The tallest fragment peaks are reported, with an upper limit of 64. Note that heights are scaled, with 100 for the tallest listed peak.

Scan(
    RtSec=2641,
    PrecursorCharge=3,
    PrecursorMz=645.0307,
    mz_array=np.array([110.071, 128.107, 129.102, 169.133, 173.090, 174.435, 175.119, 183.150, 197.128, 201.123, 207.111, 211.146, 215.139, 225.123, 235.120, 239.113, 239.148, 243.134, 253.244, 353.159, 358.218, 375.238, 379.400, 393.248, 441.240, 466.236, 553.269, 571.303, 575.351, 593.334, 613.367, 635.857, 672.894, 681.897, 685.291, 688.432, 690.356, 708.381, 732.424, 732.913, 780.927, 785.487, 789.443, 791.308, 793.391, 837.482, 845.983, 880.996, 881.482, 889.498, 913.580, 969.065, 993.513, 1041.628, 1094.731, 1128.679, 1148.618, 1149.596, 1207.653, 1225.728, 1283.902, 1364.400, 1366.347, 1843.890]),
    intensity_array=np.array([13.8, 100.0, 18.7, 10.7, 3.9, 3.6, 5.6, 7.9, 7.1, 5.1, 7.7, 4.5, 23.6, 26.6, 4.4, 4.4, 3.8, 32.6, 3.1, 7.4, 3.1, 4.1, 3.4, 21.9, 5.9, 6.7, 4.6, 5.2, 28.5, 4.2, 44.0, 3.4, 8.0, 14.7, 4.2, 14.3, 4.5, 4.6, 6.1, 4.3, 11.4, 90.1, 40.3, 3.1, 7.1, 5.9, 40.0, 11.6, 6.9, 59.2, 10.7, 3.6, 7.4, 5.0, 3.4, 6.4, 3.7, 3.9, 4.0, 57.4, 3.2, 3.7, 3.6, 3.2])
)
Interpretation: (ac)-LSINTHPSQKPLSITVR
ID confidence: 99%
PTMs: acetylation on the N-terminus | Theoretical neutral mass: 1932.0793 Da | Error: -4.6 ppm | Share of listed intensity explained: 83% | Source protein: Complement C3 (C3, P01024) | Species: Homo sapiens | Precursor neutral mass: 1932.070 Da | Residues the ladder does not order: S13-I14, T15-V16
Fragment annotation: 128.11: a1; 785.49: y7; 889.50: y16^2; 1225.73: y11; 613.37: y11^2; 789.44: y14^2; 845.98: y15^2; 243.13: b2; 575.35: y5; 225.12: b2-H2O; 215.14: a2; 393.25: y7^2; 681.90: y12^2; 688.43: y6; 110.07: Imm-H; 881.00: y16-NH3^2; 780.93: y14-NH3^2; 913.58: y8; 672.89: y12-H2O^2; 183.15: int(PL-CO); 353.16: int(NTH); 1128.68: y10; 732.42: y13^2; 837.48: y15-NH3^2; 175.12: y1; 571.30: b5; 201.12: int(SI); 1041.63: y9; 690.36: b6-H2O; 211.15: int(PL); 235.12: int(HP); 239.11: int(TH); 593.33: y16^3; 375.24: y3; 1148.62: b10

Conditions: Species of origin: Homo sapiens. Cleaved with trypsin. Fragmentation = HCD.